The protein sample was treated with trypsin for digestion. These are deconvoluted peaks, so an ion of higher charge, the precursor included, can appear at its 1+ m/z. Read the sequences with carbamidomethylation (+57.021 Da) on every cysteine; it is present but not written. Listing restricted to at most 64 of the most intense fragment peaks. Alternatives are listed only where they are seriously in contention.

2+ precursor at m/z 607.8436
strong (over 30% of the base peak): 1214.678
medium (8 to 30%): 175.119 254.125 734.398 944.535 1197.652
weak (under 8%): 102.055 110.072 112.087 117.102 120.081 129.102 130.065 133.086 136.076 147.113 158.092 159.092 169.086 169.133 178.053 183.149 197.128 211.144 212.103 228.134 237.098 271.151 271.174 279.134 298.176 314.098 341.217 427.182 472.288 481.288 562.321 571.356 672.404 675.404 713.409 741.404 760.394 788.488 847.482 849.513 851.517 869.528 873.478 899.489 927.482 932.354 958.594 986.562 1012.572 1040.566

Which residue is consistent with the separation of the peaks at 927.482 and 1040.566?
The spacing comes out at 113.084. That corresponds to leucine or isoleucine (L/I), residue mass 113.084.

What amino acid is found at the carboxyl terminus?
Arginine, symbol R.

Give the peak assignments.
175.119	y1
734.398	y5
847.482	y6
944.535	y7
271.151	b2
481.288	b4
741.404	b6
927.482	b7
1040.566	b8
158.092	y1-NH3
271.174	y2-NH3
254.125	b2-NH3
713.409	a6
899.489	a7
1012.572	a8
1214.678	prec
112.087	R-NH3 immonium
136.076	Y immonium
159.092	W immonium

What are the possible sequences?
NRPIPYWIR (confidence 99%)

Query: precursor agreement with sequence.
Theory gives m/z 607.8433; the error is then +0.5 ppm.